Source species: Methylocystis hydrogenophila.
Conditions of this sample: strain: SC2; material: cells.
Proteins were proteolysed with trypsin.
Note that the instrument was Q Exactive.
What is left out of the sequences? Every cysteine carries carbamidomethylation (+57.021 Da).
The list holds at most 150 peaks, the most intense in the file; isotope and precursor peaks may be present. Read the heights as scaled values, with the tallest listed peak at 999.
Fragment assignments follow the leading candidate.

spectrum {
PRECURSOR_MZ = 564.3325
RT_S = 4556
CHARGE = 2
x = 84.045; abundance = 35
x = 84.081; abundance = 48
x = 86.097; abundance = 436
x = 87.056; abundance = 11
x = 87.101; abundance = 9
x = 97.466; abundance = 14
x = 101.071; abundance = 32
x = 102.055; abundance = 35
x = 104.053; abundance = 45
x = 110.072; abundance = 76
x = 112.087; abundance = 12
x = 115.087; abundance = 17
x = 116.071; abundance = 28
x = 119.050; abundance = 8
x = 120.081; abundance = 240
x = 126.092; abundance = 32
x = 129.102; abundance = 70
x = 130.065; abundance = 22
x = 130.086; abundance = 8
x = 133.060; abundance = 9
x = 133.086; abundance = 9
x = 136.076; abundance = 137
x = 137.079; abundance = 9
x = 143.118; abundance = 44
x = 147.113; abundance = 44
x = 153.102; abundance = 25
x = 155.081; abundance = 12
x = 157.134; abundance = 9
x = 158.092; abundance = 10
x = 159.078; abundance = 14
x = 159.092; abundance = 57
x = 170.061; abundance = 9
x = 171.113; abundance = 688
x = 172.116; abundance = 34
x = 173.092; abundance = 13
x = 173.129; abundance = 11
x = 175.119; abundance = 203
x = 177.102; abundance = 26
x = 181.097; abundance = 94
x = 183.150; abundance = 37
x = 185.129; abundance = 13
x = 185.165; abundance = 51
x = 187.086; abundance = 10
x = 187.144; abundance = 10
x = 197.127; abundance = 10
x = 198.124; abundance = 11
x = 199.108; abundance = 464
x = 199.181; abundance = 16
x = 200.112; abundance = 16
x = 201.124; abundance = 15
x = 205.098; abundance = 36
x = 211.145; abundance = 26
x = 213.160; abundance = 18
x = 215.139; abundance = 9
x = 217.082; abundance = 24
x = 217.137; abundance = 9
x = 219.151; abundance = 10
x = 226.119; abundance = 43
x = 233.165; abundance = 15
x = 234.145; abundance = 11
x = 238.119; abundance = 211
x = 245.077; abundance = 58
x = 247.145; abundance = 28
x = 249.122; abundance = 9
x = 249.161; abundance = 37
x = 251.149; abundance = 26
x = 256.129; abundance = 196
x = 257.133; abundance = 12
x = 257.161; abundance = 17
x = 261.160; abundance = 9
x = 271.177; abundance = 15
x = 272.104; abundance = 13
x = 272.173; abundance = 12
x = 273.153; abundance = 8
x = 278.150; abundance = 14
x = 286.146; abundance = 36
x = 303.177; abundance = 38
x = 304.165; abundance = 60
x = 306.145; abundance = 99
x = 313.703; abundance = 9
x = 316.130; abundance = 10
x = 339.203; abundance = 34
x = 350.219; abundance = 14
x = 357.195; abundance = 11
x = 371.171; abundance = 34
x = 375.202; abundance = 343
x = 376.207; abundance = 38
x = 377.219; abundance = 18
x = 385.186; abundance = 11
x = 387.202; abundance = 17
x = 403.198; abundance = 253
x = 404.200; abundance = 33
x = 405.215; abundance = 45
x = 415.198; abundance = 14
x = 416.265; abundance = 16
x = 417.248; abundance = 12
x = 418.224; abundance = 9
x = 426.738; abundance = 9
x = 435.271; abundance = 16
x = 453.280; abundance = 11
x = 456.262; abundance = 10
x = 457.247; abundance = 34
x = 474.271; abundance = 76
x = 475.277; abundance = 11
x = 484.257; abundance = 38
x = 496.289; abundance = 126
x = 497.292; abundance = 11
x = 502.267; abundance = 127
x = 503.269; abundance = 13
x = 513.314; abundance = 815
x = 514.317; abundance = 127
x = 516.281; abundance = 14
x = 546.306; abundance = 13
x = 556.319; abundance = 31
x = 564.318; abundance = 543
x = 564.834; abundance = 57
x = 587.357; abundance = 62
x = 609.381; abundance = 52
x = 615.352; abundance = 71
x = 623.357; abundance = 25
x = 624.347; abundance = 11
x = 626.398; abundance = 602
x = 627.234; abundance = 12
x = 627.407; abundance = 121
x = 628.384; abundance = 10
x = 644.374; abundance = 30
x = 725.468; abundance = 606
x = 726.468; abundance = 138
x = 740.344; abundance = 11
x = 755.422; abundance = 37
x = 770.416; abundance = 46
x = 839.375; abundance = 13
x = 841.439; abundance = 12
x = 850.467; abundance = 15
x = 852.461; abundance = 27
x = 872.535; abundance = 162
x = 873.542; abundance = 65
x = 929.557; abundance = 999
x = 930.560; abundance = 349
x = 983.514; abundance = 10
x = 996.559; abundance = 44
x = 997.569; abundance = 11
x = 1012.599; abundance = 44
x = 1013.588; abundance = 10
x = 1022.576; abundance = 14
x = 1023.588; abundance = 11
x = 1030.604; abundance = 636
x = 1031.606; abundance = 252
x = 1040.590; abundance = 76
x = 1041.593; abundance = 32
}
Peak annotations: y(1) at 175.119, y(2) at 303.177, y(3) at 416.265, y(4) at 513.314, y(5) at 626.398, y(5)^2 at 313.703, y(6) at 725.468, y(7) at 872.535, y(8) at 929.557, y(9) at 1030.604, b(2) at 199.108, b(3) at 256.129, b(4) at 403.198, b(5) at 502.267, b(6) at 615.352, y(1)-NH3 at 158.092, y(4)-NH3 at 496.289, y(9)-H2O at 1012.599, b(2)-H2O at 181.097, b(3)-H2O at 238.119, b(4)-H2O at 385.186, b(5)-H2O at 484.257, a(2) at 171.113, a(4) at 375.202, a(5) at 474.271, a(6) at 587.357, int(TG) at 159.078, int(GF-CO) at 177.102, int(LP-CO) at 183.150, int(VL-CO) at 185.165, int(GF) at 205.098, int(LP) at 211.145, int(VL) at 213.160, int(FV-CO) at 219.151, int(FV) at 247.145, int(GFV) at 304.165, int(TGF) at 306.145, int(PIQ) at 339.203, int(TGFV) at 405.215, int(GFVL) at 417.248, Q-NH3 immonium at 84.045, L/I immonium at 86.097, Q immonium at 101.071, R-NH3 immonium at 112.087, F immonium at 120.081, L/I immonium+i at 87.101, a(2)+i at 172.116, b(2)+i at 200.112, b(3)+i at 257.133, a(4)+i at 376.207, b(4)+i at 404.200, a(5)+i at 475.277, y(4)-NH3+i at 497.292, b(5)+i at 503.269, y(4)+i at 514.317, y(5)+i at 627.407, y(6)+i at 726.468, y(7)+i at 873.542, y(8)+i at 930.560, y(9)+i at 1031.606
Proposed sequence: PTGFVLPIQR
Assignment confidence: secure, 99%
Modified residues: none | Molecular formula: C53H86N14O13 | Calculated monoisotopic mass: 1126.6499 Da | Mass error: +0.5 ppm | Intensity explained: 78% | Backbone bonds with an ion: 9 of 9 | Neutral mass: 1126.650 Da